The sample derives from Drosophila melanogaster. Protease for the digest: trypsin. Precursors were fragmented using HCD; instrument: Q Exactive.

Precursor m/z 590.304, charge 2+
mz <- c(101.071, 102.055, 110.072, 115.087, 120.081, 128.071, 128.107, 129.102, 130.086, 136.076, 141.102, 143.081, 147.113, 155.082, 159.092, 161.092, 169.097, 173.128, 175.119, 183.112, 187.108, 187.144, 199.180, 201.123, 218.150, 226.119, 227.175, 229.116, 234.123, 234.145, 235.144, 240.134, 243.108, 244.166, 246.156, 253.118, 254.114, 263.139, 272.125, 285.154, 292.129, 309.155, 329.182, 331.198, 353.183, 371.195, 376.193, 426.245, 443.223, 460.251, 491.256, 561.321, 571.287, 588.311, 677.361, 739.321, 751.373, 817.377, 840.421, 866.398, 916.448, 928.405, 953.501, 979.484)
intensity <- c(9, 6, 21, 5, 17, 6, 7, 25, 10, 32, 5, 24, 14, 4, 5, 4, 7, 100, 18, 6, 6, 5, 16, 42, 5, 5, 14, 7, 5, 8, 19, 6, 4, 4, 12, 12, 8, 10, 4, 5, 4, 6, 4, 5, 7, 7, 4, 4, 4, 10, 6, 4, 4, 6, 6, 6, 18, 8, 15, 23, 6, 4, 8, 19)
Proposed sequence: SILDYQNQAK
Probability: 99%
Mods: none
Chemical formula: C51H82N14O18
Calculated mass: 1178.5932 Da
Bonds covered: 7 of 9
Observed mass: 1178.593 Da
Stretches of unproven order: S1-I2, N7-Q8
Identified fragments:
101.071  immonium Q
129.102  y1-18
130.086  y1-17
136.076  immonium Y
147.113  y1
173.128  a2
183.112  b2-18
199.180  int IL-28
201.123  b2
218.150  y2
227.175  int IL
229.116  int LD
243.108  int QN
292.129  int YQ
329.182  y3-17
376.193  y6^2+
443.223  y4-17
460.251  y4
571.287  y5-17
588.311  y5
751.373  y6
817.377  b7-17
866.398  y7
979.484  y8